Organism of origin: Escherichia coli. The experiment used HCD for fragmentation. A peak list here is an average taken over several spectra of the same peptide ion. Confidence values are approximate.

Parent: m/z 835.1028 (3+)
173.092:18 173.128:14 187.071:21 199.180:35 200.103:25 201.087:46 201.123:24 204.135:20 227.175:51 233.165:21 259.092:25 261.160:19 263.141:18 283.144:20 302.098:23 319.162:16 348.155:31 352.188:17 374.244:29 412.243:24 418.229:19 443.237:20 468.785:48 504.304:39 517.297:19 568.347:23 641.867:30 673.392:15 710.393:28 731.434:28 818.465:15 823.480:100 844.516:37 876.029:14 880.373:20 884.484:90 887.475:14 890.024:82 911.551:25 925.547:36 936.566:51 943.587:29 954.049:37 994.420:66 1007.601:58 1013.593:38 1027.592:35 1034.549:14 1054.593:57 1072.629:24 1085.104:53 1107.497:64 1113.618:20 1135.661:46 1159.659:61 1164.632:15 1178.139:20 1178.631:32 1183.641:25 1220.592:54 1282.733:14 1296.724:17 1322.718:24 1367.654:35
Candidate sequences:
* GATGRPVALLAQFLLN(deam)RAGFN(deam)GEE (probable, 90%)
PTMs: deamidation on N16 and deamidation on N21; Formula: C111H175N31O35; Theoretical neutral mass: 2502.2867 Da; Backbone bonds with an ion: 9 of 23; Residues the ladder does not order: G1-R5, P6-A8, L14-N16, R17-E23
Explained peaks: y8 (880.373) | b5 (443.237) | b8 +PVA (710.393) | b9 +L (823.480) | b9^2+ (412.243) | b10 +L (936.566) | b10^2+ (468.785) | b11 +A (1007.601) | b11^2+ (504.304) | b12 +Q (1135.661) | b13 +F (1282.733) | b13^2+ (641.867) | b23^2+ (1178.631) | y2-H2O (259.092) | int(N(deam)GE) (302.098) | int(FLL) (374.244)